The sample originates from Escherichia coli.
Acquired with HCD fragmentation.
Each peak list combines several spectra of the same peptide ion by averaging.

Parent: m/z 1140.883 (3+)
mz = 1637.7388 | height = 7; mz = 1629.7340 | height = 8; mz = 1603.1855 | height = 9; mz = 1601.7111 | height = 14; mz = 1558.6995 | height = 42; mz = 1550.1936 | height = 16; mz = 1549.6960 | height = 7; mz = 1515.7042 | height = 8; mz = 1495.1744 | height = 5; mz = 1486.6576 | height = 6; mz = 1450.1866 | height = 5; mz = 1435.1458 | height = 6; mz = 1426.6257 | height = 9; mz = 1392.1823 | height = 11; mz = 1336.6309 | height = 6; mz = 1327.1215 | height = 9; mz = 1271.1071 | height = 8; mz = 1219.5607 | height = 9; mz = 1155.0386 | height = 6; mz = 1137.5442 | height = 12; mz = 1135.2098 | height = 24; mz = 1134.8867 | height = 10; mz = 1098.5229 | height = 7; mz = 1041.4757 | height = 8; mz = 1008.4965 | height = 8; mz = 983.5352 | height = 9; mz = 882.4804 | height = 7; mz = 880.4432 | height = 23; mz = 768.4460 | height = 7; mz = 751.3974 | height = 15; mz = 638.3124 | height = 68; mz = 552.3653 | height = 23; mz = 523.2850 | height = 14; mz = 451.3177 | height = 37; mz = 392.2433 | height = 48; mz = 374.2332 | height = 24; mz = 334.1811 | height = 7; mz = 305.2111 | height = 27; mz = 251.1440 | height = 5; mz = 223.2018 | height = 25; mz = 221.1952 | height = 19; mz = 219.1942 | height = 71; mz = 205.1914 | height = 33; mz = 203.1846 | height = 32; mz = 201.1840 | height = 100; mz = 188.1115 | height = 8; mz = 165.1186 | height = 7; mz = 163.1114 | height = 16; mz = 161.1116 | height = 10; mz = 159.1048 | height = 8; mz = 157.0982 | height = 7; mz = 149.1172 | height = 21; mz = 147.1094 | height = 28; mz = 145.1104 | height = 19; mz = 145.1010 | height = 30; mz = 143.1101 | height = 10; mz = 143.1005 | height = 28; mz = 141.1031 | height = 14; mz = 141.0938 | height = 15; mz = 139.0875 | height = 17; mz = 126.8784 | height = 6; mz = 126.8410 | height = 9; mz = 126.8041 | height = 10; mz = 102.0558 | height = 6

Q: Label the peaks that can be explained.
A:
mz,ion
102.06,immonium E
305.21,intact tag
392.24,b1
451.32,y1
523.29,b2
552.37,y2
638.31,b3
751.40,b4
768.45,y4
880.44,b5
882.48,y5
983.54,y6
1008.50,b6
1041.48,b14^2
1134.89,precursor-18^3
1135.21,precursor-17^3
1137.54,b7
1155.04,b16^2
1219.56,b17^2
1271.11,y18^2
1327.12,b19^2
1392.18,y20^2
1426.63,b9
1435.15,b21^2

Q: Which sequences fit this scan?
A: [iTRAQ8plex]-SMDLEQEC[Carbamidomethyl]EQLREELNETNSETK[iTRAQ8plex], 99%

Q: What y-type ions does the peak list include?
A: y1, y2, y4, y5, y6, y18 and y20.

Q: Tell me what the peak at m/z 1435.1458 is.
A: It is b21^2 at m/z 1435.1458: the first 21 residues (SMDLEQECEQLREELNETNSE), charge 2+.